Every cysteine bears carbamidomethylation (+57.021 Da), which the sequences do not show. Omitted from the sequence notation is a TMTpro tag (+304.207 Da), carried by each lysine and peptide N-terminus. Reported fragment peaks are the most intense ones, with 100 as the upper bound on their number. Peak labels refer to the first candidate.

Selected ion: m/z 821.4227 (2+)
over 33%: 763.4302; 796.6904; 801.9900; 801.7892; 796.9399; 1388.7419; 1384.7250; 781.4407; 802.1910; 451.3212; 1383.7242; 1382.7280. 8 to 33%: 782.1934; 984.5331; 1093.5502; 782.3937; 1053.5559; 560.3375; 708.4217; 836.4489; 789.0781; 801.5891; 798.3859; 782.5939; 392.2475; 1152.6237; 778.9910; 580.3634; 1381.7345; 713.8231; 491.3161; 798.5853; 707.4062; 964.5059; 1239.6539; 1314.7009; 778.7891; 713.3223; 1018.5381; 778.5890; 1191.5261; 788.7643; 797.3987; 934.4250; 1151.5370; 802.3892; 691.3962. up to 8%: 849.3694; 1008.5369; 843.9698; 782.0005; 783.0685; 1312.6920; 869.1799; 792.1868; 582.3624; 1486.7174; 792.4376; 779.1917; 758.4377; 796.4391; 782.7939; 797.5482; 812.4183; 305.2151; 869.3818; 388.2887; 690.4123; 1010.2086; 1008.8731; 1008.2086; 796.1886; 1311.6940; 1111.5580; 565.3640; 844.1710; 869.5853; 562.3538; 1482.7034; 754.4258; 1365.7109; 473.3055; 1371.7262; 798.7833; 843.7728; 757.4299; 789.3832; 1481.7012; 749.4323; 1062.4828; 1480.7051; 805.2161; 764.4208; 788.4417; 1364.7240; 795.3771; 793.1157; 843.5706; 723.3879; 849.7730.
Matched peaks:
451.3212: y1+
984.5331: y5+
1093.5502: b7-H3PO4+
1053.5559: y6-H3PO4+
560.3375: b3-H3PO4+
708.4217: y3+
836.4489: b5-H3PO4+
392.2475: b1+
1152.6237: y7-H3PO4+
580.3634: y2+
491.3161: b2+
707.4062: b4-H3PO4+
964.5059: b6-H3PO4+
1191.5261: b7+
934.4250: b5+
1151.5370: y6+
691.3962: y3-NH3+
812.4183: prec-H2O++
305.2151: intact tag
690.4123: y3-H2O+
562.3538: y2-H2O+
473.3055: b2-H2O+
1062.4828: b6+
Proposed sequence: SVS[+79.9663]FEQEK, 99%
Theoretical neutral mass: 1640.8308 Da; Explained intensity: 23%; Cleavages seen: 6 of 7; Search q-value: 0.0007; Taxon: Plasmodium falciparum; Precursor neutral mass: 1640.831 Da; Residues whose order the peaks leave open: F4-E5

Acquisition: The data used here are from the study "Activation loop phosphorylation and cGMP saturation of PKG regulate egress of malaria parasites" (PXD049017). Organism(s): Plasmodium falciparum 3D7. The sample: strain: 3D7; material: schizonts; treatment: compound 2 for 2 h then washout for 15 min; extract: phosphopeptides (SMOAC TiO2 and Fe-NTA), high pH reversed-phase fraction; tmt mix: PKG-GFP control, pkg T695A and pkg T695E lines (rapamycin treated), 3 biological x 2 technical replicates; fraction: 4. Proteins were subjected to digestion with trypsin. Instrument: Orbitrap Eclipse (fragmentation by CID).